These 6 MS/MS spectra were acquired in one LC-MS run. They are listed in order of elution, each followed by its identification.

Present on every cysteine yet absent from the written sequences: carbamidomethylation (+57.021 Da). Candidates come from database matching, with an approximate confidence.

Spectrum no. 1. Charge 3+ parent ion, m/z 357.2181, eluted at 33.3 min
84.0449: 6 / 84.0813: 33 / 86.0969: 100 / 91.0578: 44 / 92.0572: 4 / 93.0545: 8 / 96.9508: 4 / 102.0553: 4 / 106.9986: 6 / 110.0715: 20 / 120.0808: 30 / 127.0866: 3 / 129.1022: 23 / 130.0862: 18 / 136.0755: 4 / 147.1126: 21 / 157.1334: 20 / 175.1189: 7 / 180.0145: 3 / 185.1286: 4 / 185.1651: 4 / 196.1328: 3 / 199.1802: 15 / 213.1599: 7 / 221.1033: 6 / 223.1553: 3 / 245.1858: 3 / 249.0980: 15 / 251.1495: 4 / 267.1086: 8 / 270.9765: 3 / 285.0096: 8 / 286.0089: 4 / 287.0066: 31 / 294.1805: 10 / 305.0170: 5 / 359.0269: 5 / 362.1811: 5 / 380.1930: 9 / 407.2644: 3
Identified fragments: y1 +K at 147.1126, y2 +F at 294.1805, y3 +L at 407.2644, b2 +AI at 185.1286, y1-H2O at 129.1022, y1-NH3 at 130.0862, a2 at 157.1334, internal-IV-CO at 185.1651, internal-IV at 213.1599, internal-HI-CO at 223.1553, internal-EH-H2O at 249.0980, internal-HI at 251.1495, internal-EH at 267.1086, internal-IEH-H2O at 362.1811, internal-IEH at 380.1930, imm E-H2O at 84.0449, imm K-NH3 at 84.0813, imm L/I at 86.0969, imm E at 102.0553, imm H at 110.0715, imm F at 120.0808
ID: AIEHIVLFK
P(correct): 95%
Other candidates: none in contention
Cleavages seen: 4 of 8

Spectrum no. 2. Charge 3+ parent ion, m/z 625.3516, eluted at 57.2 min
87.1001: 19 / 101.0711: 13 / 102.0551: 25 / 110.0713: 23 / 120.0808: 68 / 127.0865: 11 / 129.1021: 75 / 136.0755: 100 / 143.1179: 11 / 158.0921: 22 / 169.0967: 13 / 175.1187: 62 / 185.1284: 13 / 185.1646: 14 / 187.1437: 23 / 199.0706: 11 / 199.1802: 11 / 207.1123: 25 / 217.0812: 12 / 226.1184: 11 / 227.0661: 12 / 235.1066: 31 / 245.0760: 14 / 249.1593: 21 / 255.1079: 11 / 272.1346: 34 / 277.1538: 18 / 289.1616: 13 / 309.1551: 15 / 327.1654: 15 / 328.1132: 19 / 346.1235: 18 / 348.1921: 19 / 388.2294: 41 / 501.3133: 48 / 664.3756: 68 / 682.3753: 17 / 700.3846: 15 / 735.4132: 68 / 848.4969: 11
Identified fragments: y1 +R at 175.1187, y2 +N at 289.1616, y3 +V at 388.2294, y4 +L at 501.3133, y5 +Y at 664.3756, y6 +A at 735.4132, y7 +I at 848.4969, b2 +ED at 245.0760, b3 +T at 346.1235, b6 +IKL at 700.3846, y1-NH3 at 158.0921, y2-NH3 at 272.1346, b2-H2O at 227.0661, b3-H2O at 328.1132, b6-H2O at 682.3753, a1 at 102.0551, a2 at 217.0812, internal-PA at 169.0967, internal-IA at 185.1284, internal-AY-CO at 207.1123, internal-PAG at 226.1184, internal-AY at 235.1066, internal-YL-CO at 249.1593, internal-YL at 277.1538, internal-PAGT at 327.1654, internal-IAY at 348.1921, imm Y at 136.0755
ID: EDTIKLPAGTIAYLVNR
P(correct): 99%
Other candidates: none in contention
Cleavages seen: 10 of 16

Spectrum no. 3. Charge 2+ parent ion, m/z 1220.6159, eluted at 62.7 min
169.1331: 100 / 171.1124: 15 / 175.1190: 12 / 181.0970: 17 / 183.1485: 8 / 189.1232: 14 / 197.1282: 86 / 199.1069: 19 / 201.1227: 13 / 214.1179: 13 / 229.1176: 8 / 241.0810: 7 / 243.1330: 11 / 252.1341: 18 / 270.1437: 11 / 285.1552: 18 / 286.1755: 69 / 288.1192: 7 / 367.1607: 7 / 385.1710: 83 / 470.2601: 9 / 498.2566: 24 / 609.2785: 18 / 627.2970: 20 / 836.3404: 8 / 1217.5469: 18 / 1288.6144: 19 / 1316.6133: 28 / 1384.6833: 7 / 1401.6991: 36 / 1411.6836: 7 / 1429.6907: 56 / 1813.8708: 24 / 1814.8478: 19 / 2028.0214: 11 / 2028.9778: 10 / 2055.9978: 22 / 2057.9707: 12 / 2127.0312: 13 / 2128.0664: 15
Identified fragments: y2 +VA at 189.1232, y3 +P at 286.1755, b6 at 836.3404, b11 at 1217.5469, b11 2+ at 609.2785, b12 +V at 1316.6133, b13 +L at 1429.6907, b17 at 1813.8708, b19 +IE at 2055.9978, y2-H2O at 171.1124, b2-H2O at 241.0810, b13-H2O at 1411.6836, a12 at 1288.6144, a13 at 1401.6991, internal-AAA at 214.1179, internal-PTA-H2O at 252.1341, internal-PTA at 270.1437, internal-AAAA at 285.1552, internal-TAD at 288.1192, internal-PTAD at 385.1710, internal-PTADI at 498.2566, internal-PTADIE at 627.2970
ID: EEEEYRPAAAAVLPTADIEVPVA
P(correct): 90%
Other candidates: none in contention
Cleavages seen: 8 of 22

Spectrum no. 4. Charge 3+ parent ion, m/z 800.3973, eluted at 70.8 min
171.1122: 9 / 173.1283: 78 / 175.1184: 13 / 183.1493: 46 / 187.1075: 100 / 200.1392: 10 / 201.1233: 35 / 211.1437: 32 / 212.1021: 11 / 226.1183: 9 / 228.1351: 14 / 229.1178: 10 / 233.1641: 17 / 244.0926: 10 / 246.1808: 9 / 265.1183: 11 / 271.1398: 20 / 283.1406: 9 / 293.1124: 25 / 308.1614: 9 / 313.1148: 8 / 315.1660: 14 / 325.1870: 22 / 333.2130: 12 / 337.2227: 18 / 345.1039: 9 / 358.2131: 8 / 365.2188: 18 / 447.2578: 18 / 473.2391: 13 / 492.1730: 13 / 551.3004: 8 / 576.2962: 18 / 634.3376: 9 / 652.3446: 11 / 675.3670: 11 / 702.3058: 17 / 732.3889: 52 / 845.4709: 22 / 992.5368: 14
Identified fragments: y2 +VK at 246.1808, y3 +S at 333.2130, y4 +N at 447.2578, y5 +E at 576.2962, y6 +V at 675.3670, y7 +G at 732.3889, y8 +L at 845.4709, y9 +F at 992.5368, b2 +SI at 201.1233, b3 +N at 315.1660, a2 at 173.1283, internal-INP at 325.1870, internal-DND at 345.1039, internal-PIF at 358.2131, internal-PIFD at 473.2391, internal-FDND at 492.1730, internal-PIFDND at 702.3058
ID: SINPIFDNDVYEFLGVENSVK
P(correct): 99%
Other candidates: none in contention
Cleavages seen: 10 of 20

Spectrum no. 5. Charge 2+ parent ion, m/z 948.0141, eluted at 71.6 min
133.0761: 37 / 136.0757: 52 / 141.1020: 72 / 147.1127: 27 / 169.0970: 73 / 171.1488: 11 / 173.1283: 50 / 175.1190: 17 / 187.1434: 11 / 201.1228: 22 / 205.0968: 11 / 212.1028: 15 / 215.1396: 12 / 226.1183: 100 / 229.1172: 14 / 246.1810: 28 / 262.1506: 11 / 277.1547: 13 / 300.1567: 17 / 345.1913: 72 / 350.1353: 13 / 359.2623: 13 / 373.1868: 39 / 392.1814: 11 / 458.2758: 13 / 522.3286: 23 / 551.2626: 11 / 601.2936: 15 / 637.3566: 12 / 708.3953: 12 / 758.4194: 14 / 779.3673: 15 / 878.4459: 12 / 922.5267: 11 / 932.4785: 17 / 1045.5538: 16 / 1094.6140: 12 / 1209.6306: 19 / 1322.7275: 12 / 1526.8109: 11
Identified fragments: y1 +K at 147.1127, y2 +V at 246.1810, y3 +L at 359.2623, y4 +Y at 522.3286, y5 +D at 637.3566, y6 +A at 708.3953, y8 +TL at 922.5267, y10 +AT at 1094.6140, y11 +D at 1209.6306, y12 +L at 1322.7275, y14 +GF at 1526.8109, b2 +SL at 201.1228, a2 at 173.1283, internal-PAG at 226.1183, internal-LDA at 300.1567, internal-ADY at 350.1353, internal-PAGF at 373.1868, internal-DYL at 392.1814, imm Y at 136.0757
ID: SLPAGFLDATTLADYLVK
P(correct): 99%
Other candidates: none in contention
Cleavages seen: 12 of 17

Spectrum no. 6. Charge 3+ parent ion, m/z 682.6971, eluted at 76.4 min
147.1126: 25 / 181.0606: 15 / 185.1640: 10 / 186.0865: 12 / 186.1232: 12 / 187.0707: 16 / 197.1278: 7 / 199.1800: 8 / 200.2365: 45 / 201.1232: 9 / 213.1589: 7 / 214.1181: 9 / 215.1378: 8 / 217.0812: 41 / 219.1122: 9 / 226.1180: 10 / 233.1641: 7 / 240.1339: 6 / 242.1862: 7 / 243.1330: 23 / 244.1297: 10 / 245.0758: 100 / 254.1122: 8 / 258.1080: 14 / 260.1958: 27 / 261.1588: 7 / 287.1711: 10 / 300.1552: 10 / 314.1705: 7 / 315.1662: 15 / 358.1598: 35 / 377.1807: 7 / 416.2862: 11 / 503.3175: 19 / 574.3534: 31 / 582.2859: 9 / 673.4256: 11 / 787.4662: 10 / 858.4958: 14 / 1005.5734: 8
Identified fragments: y1 +K at 147.1126, y2 +L at 260.1958, y4 +GV at 416.2862, y5 +S at 503.3175, y6 +A at 574.3534, y7 +V at 673.4256, y8 +N at 787.4662, y9 +A at 858.4958, y10 +F at 1005.5734, b2 +DE at 245.0758, b3 +L at 358.1598, y2-H2O at 242.1862, a2 at 217.0812, internal-VL-CO at 185.1640, internal-AN at 186.0865, internal-NV-CO at 186.1232, internal-GE at 187.0707, internal-VL at 213.1589, internal-NV at 214.1181, internal-EL-CO at 215.1378, internal-FA at 219.1122, internal-SGV-H2O at 226.1180, internal-LF-CO at 233.1641, internal-EL at 243.1330, internal-SGV at 244.1297, internal-AGE at 258.1080, internal-LF at 261.1588, internal-GEL at 300.1552, internal-LEA at 314.1705, internal-VASG at 315.1662
ID: DELLEAAGELFANVASGVLK
P(correct): 99%
Other candidates: none in contention
Cleavages seen: 11 of 19

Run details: The proteins underwent trypsin digestion. Fragmented using HCD.